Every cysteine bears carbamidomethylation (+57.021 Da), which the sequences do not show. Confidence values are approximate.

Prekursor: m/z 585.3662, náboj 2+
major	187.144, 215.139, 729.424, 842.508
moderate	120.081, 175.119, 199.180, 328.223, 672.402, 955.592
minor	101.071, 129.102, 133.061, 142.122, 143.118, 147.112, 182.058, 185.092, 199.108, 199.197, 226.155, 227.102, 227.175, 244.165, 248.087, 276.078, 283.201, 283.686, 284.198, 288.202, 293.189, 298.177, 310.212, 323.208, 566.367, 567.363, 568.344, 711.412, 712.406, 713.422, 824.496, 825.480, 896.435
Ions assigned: y1 +R 175.12 | y2 +L 288.20 | y5^2+ +PSL 293.19 | y6 +S 672.40 | y7 +G 729.42 | y8 +L 842.51 | y9 +L 955.59 | b2 +TL 215.14 | b3 +L 328.22 | y5-18 567.36 | y5-17 568.34 | y7-18 711.41 | y8-18 824.50 | y8-17 825.48 | b3-18 310.21 | a2 187.14 | internal SP 185.09 | internal LL-28 199.18 | internal LL 227.18 | internal LLG 284.20 | internal PSL 298.18
Putative peptide: TLLLGSPSLLR, probability 0.99
PTMs: none
Molecular formula: C53H96N14O15
Theoretical neutral mass: 1168.7180 Da
Mass error: -0.1 ppm
Intensity explained: 86%
Measured neutral mass: 1168.718 Da

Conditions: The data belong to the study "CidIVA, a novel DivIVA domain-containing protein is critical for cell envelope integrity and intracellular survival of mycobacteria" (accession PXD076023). The study examines the function of DivIVA-domain proteins of Mycobacterium smegmatis, here the interaction partners of Msm5083 in lipid biogenesis. Anti-FLAG immunoprecipitates from a strain expressing 3XFLAG-tagged Msm5083 and from a control strain carrying the empty 3XFLAG vector, both grown 12 h, were compared in four biological replicates each. Conditions of this sample: organism: Mycobacterium smegmatis; material: cell lysate immunoprecipitate; treatment: anti-FLAG pull-down; time: 12 h growth. The proteins had been digested by trypsin. Acquisition: HCD on orbitrap.